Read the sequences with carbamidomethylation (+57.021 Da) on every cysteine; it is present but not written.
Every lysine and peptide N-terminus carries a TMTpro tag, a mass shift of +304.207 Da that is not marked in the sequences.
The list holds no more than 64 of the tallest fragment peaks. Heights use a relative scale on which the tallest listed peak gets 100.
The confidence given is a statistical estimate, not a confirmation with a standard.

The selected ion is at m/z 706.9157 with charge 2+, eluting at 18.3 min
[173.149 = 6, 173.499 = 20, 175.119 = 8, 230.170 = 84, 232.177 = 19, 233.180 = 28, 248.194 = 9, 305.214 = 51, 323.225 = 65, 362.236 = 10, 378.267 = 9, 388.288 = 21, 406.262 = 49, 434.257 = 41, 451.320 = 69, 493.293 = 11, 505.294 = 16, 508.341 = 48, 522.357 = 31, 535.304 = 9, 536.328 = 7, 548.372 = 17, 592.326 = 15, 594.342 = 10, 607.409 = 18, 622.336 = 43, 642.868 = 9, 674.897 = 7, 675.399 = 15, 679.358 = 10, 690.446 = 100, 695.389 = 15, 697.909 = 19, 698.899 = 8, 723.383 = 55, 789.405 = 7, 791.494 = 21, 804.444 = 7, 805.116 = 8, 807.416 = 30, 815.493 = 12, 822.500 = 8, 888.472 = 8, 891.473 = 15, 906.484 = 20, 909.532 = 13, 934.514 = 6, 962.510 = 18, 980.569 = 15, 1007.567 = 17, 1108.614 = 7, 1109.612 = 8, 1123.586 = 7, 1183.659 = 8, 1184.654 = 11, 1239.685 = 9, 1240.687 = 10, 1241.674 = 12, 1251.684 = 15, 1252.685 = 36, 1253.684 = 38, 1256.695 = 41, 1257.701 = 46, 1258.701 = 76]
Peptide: TSETPAAK
How sure: 0.99
PTMs: only the fixed ones
Molecular formula: C49[13C]14H107N11[15N]4O20
Calculated monoisotopic mass: 1411.8168 Da
Precursor mass error: +0.0 ppm
Intensity explained: 36%
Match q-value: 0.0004
Species: Rattus norvegicus
Precursor neutral mass: 1411.817 Da
Order taken from the database: P5-A6
Matched peaks: 451.32 y1 +K | 522.36 y2 +A | 690.45 y4 +PA | 791.49 y5 +T | 1007.57 y7 +SE | 406.26 b1 +T | 493.29 b2 +S | 622.34 b3 +E | 723.38 b4 +T | 891.47 b6 +PA | 962.51 b7 +A | 378.27 a1 | 594.34 a3 | 695.39 a4 | 934.51 a7 | 697.91 parent-H2O++ | 305.21 cleaved tag

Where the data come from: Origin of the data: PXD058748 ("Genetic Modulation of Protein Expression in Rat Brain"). The material is from Rattus norvegicus. The sample: material: whole brain. enzyme=trypsin. How were the spectra acquired? On Orbitrap Fusion, using HCD.